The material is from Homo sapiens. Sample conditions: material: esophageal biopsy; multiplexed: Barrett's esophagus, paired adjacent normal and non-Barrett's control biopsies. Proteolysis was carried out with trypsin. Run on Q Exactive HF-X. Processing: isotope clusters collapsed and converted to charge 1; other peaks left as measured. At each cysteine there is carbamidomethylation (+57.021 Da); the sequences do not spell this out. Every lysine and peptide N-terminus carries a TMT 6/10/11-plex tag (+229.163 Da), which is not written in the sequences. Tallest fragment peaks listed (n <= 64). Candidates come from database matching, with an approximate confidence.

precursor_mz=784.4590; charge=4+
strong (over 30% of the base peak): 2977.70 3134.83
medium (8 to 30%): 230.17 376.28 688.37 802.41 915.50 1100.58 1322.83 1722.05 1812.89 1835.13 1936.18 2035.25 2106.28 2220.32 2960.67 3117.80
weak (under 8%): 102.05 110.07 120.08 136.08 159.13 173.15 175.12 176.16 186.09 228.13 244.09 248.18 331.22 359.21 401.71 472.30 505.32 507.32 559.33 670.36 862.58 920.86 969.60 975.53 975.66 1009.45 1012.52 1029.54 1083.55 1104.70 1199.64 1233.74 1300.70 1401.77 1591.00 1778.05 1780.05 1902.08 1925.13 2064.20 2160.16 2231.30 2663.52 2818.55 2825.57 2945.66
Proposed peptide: ELSENINAVTLMKEELKEK, probability 99%
Mods: only the fixed ones | Chemical formula: C127[13C]16H244N28[15N]4O42S | Calculated mass: 3133.8080 Da | Error: -0.3 ppm | Explained intensity: 68% | Bond coverage: 18 of 18 | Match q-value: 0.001
Peak annotations:
ion	m/z
prec	3134.83
b5	802.41
y10	1936.18
whole tag	230.17
y13	2220.32
y11	2035.25
b8	1100.58
y9	1835.13
y12	2106.28
b4	688.37
b6	915.50
y8	1722.05
y1	376.28
y7	1591.00
b1	359.21
b7	1029.54
b2	472.30
b3	559.33
y4	975.66
y6	1233.74
y5	1104.70
y2	505.32
y3	862.58
b10	1300.70
y17	2663.52
b9	1199.64
int(NI)	228.13
imm E	102.05
a1	331.22
b7-NH3	1012.52
b4-H2O	670.36
int(NA)	186.09
int(EN)	244.09
b8-NH3	1083.55
b15	2160.16
b13	1902.08